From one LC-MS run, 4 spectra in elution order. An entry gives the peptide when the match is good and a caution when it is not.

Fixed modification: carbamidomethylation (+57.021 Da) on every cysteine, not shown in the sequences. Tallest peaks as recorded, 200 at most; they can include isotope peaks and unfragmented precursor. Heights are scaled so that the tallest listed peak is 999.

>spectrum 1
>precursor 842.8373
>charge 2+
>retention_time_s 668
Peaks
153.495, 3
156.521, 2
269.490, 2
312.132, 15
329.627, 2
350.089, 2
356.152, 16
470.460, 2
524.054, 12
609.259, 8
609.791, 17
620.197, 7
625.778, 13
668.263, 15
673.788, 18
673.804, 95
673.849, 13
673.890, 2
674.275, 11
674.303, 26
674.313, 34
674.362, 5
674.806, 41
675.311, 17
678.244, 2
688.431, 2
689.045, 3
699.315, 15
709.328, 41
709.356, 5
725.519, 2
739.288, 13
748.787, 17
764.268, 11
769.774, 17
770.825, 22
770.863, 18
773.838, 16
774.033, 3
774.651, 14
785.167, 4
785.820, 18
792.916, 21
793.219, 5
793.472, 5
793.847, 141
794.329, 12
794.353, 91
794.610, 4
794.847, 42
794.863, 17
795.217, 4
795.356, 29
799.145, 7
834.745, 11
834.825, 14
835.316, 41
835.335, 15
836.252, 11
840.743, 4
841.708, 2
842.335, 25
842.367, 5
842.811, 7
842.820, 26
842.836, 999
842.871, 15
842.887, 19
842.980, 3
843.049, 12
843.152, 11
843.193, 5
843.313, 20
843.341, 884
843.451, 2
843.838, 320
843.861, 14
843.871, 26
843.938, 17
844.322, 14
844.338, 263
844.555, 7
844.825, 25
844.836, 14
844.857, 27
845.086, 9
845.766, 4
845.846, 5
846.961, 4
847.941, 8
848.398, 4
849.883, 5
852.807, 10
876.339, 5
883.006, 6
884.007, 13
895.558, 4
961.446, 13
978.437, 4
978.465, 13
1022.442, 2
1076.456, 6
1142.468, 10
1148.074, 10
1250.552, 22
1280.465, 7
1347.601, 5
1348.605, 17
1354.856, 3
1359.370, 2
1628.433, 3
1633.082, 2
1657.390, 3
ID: GNS(+79.97)PPSSGEACREEK (prob. 85%)
Molecular formula: C62H102N21O30PS | Monoisotopic mass: 1683.6560 Da | Source protein: N-alpha-acetyltransferase 10 (NAA10, P41227) | Order taken from the database: G1-S3, P4-S6, E9-R12
What each peak is: 842.836 precursor²⁺ | 793.847 precursor-H3PO4²⁺ | 673.804 y12²⁺ | 794.353 precursor-H3PO4²⁺ iso1 | 748.787 y13-NH3²⁺ | 769.774 b14²⁺ | 764.268 b8 | 609.259 b7-H3PO4 | 620.197 b6 | 1280.465 b12 | 978.437 y8

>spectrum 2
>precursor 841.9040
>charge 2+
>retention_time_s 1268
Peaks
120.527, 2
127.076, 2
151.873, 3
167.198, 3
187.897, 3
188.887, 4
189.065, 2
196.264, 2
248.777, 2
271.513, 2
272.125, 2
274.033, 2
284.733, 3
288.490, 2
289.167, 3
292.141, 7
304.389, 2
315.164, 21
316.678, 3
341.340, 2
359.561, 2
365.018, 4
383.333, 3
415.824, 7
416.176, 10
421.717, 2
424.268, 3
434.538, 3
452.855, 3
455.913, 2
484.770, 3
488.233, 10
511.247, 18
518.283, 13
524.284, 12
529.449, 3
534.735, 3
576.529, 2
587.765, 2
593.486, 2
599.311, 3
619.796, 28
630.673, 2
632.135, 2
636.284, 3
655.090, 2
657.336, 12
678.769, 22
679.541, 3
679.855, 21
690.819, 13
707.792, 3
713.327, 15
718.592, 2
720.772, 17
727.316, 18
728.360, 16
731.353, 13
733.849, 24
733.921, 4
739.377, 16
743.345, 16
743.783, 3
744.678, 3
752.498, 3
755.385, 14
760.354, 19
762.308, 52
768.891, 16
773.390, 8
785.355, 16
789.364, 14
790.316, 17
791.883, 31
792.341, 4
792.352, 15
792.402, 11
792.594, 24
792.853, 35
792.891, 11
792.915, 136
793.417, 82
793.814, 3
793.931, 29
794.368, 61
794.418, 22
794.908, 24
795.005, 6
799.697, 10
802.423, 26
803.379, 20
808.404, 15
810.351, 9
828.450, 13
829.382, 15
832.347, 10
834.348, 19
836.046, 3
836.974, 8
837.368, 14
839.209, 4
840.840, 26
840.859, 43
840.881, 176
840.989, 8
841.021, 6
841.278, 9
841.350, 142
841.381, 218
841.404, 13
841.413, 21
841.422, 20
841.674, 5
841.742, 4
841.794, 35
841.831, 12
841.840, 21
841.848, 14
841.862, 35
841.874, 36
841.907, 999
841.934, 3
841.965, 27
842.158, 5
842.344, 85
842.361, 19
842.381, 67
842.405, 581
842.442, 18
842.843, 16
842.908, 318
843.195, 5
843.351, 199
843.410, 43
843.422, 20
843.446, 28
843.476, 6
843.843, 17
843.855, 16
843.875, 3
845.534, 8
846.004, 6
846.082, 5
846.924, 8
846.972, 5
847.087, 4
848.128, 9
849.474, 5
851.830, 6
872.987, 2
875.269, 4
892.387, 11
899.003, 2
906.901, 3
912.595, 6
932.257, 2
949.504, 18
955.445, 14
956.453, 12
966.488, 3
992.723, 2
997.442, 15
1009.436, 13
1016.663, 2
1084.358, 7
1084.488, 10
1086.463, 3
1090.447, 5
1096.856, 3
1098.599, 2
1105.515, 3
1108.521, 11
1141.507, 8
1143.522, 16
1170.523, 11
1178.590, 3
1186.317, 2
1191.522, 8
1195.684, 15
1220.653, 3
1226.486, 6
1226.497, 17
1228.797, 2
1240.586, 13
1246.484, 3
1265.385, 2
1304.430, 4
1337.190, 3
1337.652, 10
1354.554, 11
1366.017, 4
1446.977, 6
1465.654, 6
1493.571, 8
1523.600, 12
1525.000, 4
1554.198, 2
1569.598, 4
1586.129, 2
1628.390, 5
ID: AGVQSVGEKES(+79.97)LEAAK (prob. 90%)
Molecular formula: C67H116N19O29P | Monoisotopic mass: 1681.7924 Da | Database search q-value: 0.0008 | Source protein: Zinc finger CCCH domain-containing protein 18 (ZC3H18, Q86VM9) | Order taken from the database: A1-S5, K9-A14, A15-K16
What each peak is: 792.915 precursor-H3PO4²⁺ | 793.417 precursor-H3PO4²⁺ iso1 | 728.360 b8 | 955.445 y8 | 1240.586 y11 | 956.453 y8 iso1 | 524.284 b6-H2O | 1084.488 y9 | 1141.507 y10 | 1465.654 b14 | 599.311 b7

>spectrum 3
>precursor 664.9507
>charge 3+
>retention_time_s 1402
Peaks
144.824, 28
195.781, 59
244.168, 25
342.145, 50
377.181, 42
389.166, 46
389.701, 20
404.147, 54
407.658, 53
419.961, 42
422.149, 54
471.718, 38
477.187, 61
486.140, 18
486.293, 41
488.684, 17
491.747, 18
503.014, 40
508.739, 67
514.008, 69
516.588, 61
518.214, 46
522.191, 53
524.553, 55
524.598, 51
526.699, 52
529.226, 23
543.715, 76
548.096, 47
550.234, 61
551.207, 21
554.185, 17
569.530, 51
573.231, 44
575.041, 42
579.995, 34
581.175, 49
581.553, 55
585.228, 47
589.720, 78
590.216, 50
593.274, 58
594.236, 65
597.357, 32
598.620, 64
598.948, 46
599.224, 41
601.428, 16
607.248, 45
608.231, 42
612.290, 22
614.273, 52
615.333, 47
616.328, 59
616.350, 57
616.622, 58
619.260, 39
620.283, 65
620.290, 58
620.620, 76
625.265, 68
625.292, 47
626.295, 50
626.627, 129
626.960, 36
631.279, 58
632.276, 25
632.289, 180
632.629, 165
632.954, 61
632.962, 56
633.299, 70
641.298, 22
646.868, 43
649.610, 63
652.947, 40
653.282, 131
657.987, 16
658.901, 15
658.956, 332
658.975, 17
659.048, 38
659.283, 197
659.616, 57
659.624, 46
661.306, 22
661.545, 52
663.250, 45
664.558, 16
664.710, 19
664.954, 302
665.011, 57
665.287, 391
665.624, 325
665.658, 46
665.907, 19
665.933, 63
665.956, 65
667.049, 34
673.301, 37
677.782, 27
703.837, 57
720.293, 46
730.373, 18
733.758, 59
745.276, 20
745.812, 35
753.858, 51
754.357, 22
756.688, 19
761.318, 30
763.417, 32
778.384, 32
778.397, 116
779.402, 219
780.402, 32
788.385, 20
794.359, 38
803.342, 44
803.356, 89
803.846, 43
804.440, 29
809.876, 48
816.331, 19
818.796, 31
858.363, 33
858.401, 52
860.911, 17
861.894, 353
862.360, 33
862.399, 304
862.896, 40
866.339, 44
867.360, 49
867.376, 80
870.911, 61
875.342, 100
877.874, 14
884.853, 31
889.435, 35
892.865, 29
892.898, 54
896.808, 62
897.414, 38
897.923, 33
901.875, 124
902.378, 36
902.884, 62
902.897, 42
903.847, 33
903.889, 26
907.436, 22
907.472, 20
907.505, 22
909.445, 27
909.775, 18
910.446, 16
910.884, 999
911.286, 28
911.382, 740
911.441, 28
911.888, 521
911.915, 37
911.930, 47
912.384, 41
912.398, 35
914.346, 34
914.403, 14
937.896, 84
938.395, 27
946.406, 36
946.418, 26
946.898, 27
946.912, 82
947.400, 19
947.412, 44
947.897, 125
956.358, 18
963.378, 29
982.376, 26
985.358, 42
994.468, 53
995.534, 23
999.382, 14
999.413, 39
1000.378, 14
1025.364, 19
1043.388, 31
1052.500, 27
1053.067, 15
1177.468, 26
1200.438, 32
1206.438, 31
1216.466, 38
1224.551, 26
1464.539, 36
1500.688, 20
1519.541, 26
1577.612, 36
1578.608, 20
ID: TASETRS(+79.97)EGSEYEEIPK (prob. 65%) / TASETRSEGS(+79.97)EYEEIPK (prob. 20%) / TASET(+79.97)RSEGSEYEEIPK (prob. 15%)
The peaks do not settle the modification site.
Source protein: Protein PRRC2A (PRRC2A, P48634)
What each peak is under the best match: 910.884 y15²⁺ | 911.382 y15²⁺ iso1 | 911.888 y15²⁺ iso2 | 665.287 precursor³⁺ iso1 | 861.894 y15-H3PO4²⁺ | 658.956 precursor-H2O³⁺ | 665.624 precursor³⁺ iso2 | 862.399 y15-H3PO4²⁺ iso1 | 664.954 precursor³⁺ | 632.289 precursor-H3PO4³⁺ | 632.629 precursor-H3PO4³⁺ iso1 | 901.875 y15-H2O²⁺ | 778.397 y6 | 875.342 b15²⁺ | 937.896 y16-NH3²⁺ | 543.715 b10²⁺ | 633.299 precursor-H3PO4³⁺ iso3 | 902.884 y15-H2O²⁺ iso2 | 632.962 precursor-H3PO4³⁺ iso2 | 994.468 y8 | 753.858 y13-H3PO4²⁺ | 867.360 y14²⁺ | 615.333 y5 | 625.292 y11-H3PO4²⁺ | 389.166 b4 | 866.339 b15-H2O²⁺ | 608.231 b11²⁺ | 486.293 y4 | 599.224 b11-H2O²⁺ | 912.384 y15²⁺ iso3 | 862.896 y15-H3PO4²⁺ iso2 | 897.414 y16-H3PO4²⁺ | 902.378 y15-H2O²⁺ iso1 | 946.406 y16²⁺ | 889.435 y7-H2O | 858.363 y14-H2O²⁺ | 897.923 y16-H3PO4²⁺ iso1 | 818.796 b14²⁺ | 938.395 y16-NH3²⁺ iso1 | 244.168 y2 | 907.436 y7 | 754.357 y13-H3PO4²⁺ iso1 | 389.701 y6²⁺ | 745.276 b13-H2O²⁺ | 1000.378 b9 iso1 | 999.382 b9

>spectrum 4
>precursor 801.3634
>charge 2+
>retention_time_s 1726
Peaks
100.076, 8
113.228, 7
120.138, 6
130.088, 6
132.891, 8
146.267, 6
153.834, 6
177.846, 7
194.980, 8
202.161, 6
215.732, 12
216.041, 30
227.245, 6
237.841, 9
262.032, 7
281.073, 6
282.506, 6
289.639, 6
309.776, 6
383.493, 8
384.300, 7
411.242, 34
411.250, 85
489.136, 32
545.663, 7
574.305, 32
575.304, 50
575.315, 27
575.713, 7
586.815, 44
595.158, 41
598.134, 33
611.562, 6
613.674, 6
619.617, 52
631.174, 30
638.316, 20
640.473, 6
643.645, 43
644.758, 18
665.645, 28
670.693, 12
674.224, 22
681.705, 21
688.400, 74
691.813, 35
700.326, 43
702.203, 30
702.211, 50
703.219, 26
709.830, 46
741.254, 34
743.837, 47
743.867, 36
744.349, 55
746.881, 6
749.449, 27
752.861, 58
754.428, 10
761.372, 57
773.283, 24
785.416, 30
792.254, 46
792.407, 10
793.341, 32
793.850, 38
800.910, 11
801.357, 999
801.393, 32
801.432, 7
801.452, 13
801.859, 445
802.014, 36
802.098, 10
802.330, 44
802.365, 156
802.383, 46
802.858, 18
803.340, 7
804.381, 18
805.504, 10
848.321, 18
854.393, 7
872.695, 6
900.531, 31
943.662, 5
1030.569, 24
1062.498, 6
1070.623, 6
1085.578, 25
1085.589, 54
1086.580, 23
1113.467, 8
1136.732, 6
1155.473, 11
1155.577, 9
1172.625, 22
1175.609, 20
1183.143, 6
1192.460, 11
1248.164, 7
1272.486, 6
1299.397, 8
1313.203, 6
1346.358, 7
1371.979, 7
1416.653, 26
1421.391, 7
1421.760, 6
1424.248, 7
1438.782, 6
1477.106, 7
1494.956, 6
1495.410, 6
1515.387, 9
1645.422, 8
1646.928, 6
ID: DAY(+79.97)SGGAVNLYHVR (prob. 99%)
Molecular formula: C67H101N20O24P | Monoisotopic mass: 1600.7035 Da | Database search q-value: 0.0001 | Source protein: Proteasome subunit beta type-5 (PSMB5, P28074) | Order taken from the database: A2-Y3, V8-L10, H12-R14
What each peak is: 801.357 precursor²⁺ | 411.250 y3 | 1085.589 y10 | 702.211 b7 | 743.837 y13²⁺ | 586.815 y11²⁺ | 574.305 y4 | 216.041 imm Y(ph) | 631.174 b6 | 703.219 b7 iso1 | 1172.625 y11 | 674.224 a7 | 1155.577 y11-NH3

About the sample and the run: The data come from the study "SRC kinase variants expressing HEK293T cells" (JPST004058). Origin (species): Homo sapiens. Enzymatic digestion was performed using trypsin.